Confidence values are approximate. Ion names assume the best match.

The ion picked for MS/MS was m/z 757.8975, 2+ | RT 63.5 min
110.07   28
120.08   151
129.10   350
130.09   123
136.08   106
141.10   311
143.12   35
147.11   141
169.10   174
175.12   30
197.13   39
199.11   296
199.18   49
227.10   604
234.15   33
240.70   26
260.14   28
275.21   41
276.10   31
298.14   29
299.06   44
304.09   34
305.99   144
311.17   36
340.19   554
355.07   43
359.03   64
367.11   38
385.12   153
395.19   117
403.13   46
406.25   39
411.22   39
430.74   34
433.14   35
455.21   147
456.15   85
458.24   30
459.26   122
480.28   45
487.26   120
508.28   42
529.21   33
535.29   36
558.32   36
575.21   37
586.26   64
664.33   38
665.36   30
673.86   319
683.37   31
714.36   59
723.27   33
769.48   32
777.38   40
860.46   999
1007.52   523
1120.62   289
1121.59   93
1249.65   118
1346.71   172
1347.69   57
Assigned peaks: 147.11 y1, 275.21 y2, 406.25 y3, 535.29 y4, 664.33 y5, 860.46 y7, 1007.52 y8, 1120.62 y9, 1249.65 y10, 1346.71 y11, 673.86 y11 2+, 169.10 b2, 395.19 b4, 508.28 b5, 129.10 y1-H2O, 130.09 y1-NH3, 141.10 a2, 480.28 a5, 197.13 int PV, 199.11 int PE-CO, 227.10 int PE, 260.14 int MK, 298.14 int APE, 340.19 int PEL, 411.22 int APEL, 455.21 int PVEE, 487.26 int PELF, 586.26 int PVEEM, 683.37 int PELFPV, 120.08 imm. F
Assignment: PAPELFPVEEMKK, 0.99
Calculated monoisotopic mass: 1513.7851 Da; Protein: Aminotransferase (CD630_36640, Q181R8); Protein positions: 37-49; Taxon: Clostridioides difficile; Precursor neutral mass: 1513.780 Da; Termini: one end was not made by the enzyme

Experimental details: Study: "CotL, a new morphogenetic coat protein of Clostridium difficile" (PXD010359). This sample is of Clostridioides difficile 630 origin. The sample: strain: 630; material: spores; extract: total spore proteins, urea 8 M. Protein digestion was performed with trypsin. How were the spectra acquired? On Q Exactive HF, using HCD.